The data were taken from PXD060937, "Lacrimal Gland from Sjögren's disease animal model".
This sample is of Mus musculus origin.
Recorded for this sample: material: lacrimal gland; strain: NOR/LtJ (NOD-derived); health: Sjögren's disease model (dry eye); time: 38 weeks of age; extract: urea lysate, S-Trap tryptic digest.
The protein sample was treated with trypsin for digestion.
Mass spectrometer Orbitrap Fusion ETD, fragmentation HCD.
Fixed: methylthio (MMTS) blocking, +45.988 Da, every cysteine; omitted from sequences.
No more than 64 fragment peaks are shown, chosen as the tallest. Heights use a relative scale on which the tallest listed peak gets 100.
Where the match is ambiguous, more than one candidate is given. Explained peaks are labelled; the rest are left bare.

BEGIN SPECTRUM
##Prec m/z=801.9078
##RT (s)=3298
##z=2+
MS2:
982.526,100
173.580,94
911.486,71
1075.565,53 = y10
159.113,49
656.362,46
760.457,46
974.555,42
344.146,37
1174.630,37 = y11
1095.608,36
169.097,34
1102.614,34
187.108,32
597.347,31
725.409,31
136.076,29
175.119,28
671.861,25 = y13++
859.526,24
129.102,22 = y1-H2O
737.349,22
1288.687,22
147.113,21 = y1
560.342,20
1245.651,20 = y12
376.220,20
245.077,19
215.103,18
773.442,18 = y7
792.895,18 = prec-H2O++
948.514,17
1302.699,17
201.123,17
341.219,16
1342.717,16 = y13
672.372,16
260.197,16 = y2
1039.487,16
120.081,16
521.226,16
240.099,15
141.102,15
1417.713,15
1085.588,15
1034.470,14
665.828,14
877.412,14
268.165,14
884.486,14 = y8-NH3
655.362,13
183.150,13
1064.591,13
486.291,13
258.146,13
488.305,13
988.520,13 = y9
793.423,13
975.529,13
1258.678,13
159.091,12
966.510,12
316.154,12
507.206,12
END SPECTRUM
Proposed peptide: MEPAVSSQAAIEELK (near certain)
Modifications: none
Precursor error: +2.5 ppm
Explained intensity: 17%
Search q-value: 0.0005
Source protein: SH3 domain-containing kinase-binding protein 1 (Sh3kbp1, Q8R550)
Residues: 643-657
Species: Mus musculus
Observed mass: 1601.801 Da
Order taken from the database: M1-E2, S7-Q8, A9-E13
Probable second peptide in the scan: VDEYLAWQHTALR, 2+, precursor 801.41. Ions: 175.12 (y1) | 215.10 (b2) | 344.15 (b3) | 507.21 (b4) | 597.35 (y5) | 725.41 (y6) | 877.41 (b7) | 911.49 (y7) | 982.53 (y8) | 1095.61 (y9)